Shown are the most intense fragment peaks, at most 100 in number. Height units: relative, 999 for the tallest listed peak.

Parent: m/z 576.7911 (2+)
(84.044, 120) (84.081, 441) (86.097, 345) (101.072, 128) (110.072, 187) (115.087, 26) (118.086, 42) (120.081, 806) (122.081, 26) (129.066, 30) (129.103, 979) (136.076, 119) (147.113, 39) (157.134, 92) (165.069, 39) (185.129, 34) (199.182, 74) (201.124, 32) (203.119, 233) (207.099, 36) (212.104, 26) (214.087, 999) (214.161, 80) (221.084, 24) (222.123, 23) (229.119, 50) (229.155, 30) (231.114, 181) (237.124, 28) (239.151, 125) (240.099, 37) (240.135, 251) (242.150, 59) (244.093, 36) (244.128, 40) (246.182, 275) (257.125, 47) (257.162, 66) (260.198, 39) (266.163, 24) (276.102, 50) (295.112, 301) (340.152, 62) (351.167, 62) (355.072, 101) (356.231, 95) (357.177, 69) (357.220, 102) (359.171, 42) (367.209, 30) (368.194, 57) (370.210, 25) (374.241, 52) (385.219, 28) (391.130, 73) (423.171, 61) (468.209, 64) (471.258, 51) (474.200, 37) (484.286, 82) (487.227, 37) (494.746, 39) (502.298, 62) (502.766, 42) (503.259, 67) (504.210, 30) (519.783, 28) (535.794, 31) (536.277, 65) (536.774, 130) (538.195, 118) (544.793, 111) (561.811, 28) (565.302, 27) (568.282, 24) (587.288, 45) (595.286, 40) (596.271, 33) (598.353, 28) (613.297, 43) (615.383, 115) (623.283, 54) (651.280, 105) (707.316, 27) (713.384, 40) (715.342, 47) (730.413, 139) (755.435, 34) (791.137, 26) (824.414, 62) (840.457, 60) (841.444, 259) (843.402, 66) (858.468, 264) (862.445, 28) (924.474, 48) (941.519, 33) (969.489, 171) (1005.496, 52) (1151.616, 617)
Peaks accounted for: Q-NH3 immonium 84.044, K-NH3 immonium 84.081, L/I immonium 86.097, Q immonium 101.072, y1 118.086, F immonium 120.081, y2-NH3 229.155, b2-CH4SO 231.114, y2 246.182, b2 295.112, y3-H2O 356.231, int QDL 357.177, y3-NH3 357.220, b3-CH4SO 359.171, int LQQ 370.210, y3 374.241, int QQK 385.219, int M[Oxidation]QD 391.130, b3 423.171, y8-CH4SO(2+) 471.258, b4-CH4SO 474.200, y4-H2O 484.286, y8-NH3(2+) 494.746, y4 502.298, y8(2+) 503.259, int M[Oxidation]QDL 504.210, b4 538.195, parent-CH4SO(2+) 544.793, parent-NH3(2+) 568.282, b5-CH4SO 587.288, y5-NH3 598.353, y5 615.383, a5 623.283, b5 651.280, y6-NH3 713.384, b6-CH4SO 715.342, y6 730.413, y7-H2O 840.457, y7-NH3 841.444, b7-CH4SO 843.402, y7 858.468, y8 1005.496
Proposed sequence: FM[Oxidation]QDLQQKV - very high, 99%
Calculated mass: 1151.5645 Da | From protein: Macrosialin (CD68, P34810) | Protein positions: 227-235 | Organism: Homo sapiens | Residues whose order the peaks leave open: none

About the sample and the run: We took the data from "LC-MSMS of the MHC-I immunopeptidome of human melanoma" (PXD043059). The analysed material came from Homo sapiens. Conditions of this sample: extract: MHC class I immunoprecipitated peptides. The experiment did not involve protease digestion of the sample. Spectra were acquired on orbitrap.